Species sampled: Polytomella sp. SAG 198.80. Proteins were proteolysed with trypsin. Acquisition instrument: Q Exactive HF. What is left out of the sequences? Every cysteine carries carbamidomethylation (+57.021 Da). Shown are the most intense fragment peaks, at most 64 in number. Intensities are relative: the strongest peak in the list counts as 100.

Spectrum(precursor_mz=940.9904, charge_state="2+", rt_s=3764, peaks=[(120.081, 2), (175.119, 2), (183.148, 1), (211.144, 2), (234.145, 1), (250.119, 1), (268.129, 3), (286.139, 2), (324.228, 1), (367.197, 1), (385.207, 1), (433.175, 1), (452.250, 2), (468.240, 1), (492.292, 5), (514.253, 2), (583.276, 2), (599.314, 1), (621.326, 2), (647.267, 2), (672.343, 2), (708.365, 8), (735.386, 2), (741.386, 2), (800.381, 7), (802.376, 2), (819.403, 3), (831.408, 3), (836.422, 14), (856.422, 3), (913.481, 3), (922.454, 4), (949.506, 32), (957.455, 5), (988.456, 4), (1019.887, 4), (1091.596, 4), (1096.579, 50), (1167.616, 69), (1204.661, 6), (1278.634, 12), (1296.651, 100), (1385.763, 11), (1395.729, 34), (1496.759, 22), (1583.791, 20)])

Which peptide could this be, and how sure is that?
LSPSTVEAFLQSEGFLR (prob. 99%)

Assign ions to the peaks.
y1 (175.119), y4 (492.292), y5 (621.326), y6 (708.365), y7 (836.422), y8 (949.506), y9 (1096.579), y10 (1167.616), y11 (1296.651), y12 (1395.729), y13 (1496.759), y14 (1583.791), b4 (385.207), y7-NH3 (819.403), y11-H2O (1278.634), b4-H2O (367.197), b5-H2O (468.240), internal PST-H2O (268.129), internal PST (286.139), internal PSTVE (514.253), F immonium (120.081)

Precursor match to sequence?
Theory gives m/z 940.9913; the error is then -0.9 ppm.

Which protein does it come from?
Peroxin-3 (PPAR00522_LOCUS14309, A0A7S0V7Y1, Polytomella parva), residues 178 to 194.

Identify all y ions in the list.
y1, y4, y5, y6, y7, y8, y9, y10, y11, y12, y13 and y14.